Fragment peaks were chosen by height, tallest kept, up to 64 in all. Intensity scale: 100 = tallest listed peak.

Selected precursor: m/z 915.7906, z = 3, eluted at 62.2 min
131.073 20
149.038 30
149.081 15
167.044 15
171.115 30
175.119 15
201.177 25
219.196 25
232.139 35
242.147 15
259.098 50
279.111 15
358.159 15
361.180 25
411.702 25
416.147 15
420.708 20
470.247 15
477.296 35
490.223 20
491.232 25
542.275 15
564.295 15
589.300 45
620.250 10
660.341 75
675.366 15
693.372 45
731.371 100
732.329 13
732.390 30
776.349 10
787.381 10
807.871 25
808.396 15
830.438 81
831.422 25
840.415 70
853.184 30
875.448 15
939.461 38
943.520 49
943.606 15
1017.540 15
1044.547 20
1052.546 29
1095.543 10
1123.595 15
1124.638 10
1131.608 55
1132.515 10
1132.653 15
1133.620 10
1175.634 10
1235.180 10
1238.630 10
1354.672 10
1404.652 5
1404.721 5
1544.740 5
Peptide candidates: {"(itraq8)-TASEM(ox)VLADDNFSTIVAAVEEGR": "99%"}
PTMs: an iTRAQ 8-plex tag on the N-terminus and oxidation on M5; Mass error: +0.7 ppm; Observed mass: 2744.350 Da; Order taken from the database: T1-A2, S3-E4, D10-F12, S13-T14
Peaks accounted for: 175.119 y1, 232.139 y2, 361.180 y3, 490.223 y4, 589.300 y5, 660.341 y6, 731.371 y7, 830.438 y8, 943.520 y9, 1131.608 y11, 477.296 b2, 693.372 b4, 840.415 b5, 939.461 b6, 1052.546 b7, 1123.595 b8, 1238.630 b9, 675.366 b4-H2O, 358.159 int. VEE

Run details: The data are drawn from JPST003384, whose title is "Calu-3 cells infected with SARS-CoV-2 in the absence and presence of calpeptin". The specimen is from Homo sapiens. Experimental condition: strain: Calu-3; material: cells. Digested with trypsin. Run on TripleTOF 5600.